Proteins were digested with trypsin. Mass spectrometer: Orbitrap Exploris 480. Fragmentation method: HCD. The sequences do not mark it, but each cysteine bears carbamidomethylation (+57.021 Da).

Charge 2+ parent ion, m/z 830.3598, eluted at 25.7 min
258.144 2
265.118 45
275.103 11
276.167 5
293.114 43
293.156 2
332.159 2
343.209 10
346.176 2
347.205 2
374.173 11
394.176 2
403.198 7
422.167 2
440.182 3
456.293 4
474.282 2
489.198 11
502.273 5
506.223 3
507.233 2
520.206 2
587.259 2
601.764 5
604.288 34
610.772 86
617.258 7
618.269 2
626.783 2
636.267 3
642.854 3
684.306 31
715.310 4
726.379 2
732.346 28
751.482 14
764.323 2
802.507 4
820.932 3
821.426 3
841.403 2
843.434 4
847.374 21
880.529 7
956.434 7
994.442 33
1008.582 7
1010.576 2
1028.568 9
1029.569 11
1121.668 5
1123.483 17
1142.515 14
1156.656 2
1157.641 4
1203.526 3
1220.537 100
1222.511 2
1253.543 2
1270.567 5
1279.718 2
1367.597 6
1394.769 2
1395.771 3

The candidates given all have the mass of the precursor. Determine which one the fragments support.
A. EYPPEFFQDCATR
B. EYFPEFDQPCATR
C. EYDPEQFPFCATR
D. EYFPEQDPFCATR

Answer B: EYFPEFDQPCATR.

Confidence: confident, 99%
Fragment assignments:
265.12: a2
275.10: b2-H2O
276.17: y2
293.11: b2
347.21: y3
374.17: int(FPE)
422.17: b3-H2O
440.18: b3
489.20: int(PEFD)
507.23: y4
520.21: int(EFDQ)
587.26: y5-NH3
601.76: y10-H2O++
604.29: y5
610.77: y10++
617.26: int(PEFDQ)
684.31: y11++
732.35: y6
847.37: y7
994.44: y8
1123.48: y9
1220.54: y10
1367.60: y11